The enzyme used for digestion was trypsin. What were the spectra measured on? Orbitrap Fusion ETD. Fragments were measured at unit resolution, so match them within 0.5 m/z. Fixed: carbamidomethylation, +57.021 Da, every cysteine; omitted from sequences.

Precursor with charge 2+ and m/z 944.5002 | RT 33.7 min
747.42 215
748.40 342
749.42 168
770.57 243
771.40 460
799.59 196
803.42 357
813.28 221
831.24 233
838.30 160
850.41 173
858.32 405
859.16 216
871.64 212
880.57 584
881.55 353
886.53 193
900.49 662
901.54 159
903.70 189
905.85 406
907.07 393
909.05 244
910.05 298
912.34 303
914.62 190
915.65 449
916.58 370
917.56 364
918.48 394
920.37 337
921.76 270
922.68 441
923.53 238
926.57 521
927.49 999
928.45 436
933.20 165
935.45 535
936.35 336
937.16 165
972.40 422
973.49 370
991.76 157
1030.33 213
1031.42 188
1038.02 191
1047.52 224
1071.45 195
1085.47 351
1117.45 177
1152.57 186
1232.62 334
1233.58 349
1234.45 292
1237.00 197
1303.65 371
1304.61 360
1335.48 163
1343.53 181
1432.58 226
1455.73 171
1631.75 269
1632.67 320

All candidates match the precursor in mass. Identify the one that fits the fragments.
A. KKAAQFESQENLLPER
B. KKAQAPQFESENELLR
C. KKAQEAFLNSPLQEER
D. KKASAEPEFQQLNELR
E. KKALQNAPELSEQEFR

Which one? C, KKAQEAFLNSPLQEER. Count the b and y ions that match: 4 for A, 3 for B, 14 for C, 4 for D and 2 for E.

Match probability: 99%
Interpreted peaks: 771.40 = y6 | 858.32 = y7 | 972.40 = y8 | 1085.47 = y9 | 1232.62 = y10 | 1303.65 = y11 | 1432.58 = y12 | 1631.75 = y14 | 880.57 = y15²⁺ | 803.42 = b7 | 1117.45 = b10 | 1455.73 = b13 | 935.45 = prec-H2O²⁺ | 859.16 = y7 iso1 | 1304.61 = y11 iso1 | 1632.67 = y14 iso1